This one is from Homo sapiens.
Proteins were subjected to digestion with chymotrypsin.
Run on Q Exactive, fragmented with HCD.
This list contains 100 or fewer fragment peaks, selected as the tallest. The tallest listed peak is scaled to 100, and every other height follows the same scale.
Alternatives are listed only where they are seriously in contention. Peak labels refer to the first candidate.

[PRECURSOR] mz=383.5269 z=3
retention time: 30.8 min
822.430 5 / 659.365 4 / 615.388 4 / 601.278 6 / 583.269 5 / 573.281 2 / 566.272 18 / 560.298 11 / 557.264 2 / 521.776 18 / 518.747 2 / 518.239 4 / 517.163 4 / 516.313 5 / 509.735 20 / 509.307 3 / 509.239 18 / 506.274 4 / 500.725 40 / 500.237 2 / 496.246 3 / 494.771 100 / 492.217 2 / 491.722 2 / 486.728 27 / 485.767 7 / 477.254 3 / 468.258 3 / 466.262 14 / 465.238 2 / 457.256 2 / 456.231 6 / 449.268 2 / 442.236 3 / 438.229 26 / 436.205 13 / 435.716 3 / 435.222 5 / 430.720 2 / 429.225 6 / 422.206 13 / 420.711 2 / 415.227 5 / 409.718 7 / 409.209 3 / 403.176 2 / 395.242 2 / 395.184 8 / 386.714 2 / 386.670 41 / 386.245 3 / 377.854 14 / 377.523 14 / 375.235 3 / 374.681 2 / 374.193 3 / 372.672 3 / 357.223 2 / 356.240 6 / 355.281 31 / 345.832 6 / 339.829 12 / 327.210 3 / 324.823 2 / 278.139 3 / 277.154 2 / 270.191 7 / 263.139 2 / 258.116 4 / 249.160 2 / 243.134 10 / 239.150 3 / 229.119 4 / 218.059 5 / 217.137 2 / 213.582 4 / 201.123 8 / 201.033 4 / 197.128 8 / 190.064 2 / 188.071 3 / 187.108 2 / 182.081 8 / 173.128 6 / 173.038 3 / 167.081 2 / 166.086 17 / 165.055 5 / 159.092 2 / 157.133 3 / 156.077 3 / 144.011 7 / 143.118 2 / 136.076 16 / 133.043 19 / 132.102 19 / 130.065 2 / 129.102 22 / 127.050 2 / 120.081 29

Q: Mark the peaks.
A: 132.10 -> y1; 516.31 -> y4; 615.39 -> y5; 386.25 -> y6^2+; 466.26 -> y7^2+; 494.77 -> y8^2+; 218.06 -> b2; 395.18 -> b6^2+; 509.24 -> b8^2+; 243.13 -> y2-18; 457.26 -> y7-18^2+; 485.77 -> y8-18^2+; 517.16 -> b4-17; 386.67 -> b6-17^2+; 435.72 -> b7-18^2+; 436.21 -> b7-17^2+; 500.24 -> b8-18^2+; 500.73 -> b8-17^2+; 133.04 -> a1; 190.06 -> a2; 377.52 -> precursor-18^3+; 377.85 -> precursor-17^3+; 201.12 -> internal VE-28; 229.12 -> internal VE

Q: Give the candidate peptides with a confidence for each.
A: C[Carbamidomethyl]GC[Carbamidomethyl]RVRVEL
Certainty: 99%

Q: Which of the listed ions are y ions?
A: y1, y4, y5, y6, y7 and y8.

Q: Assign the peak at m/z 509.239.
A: At m/z 509.239 the ion is b8^2+, which denotes the first 8 residues (CGCRVRVE), charge 2+.

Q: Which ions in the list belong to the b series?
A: b2, b6 and b8.

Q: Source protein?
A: Serine/arginine-rich splicing factor 3 (SRSF3, P84103), residues 72 to 80.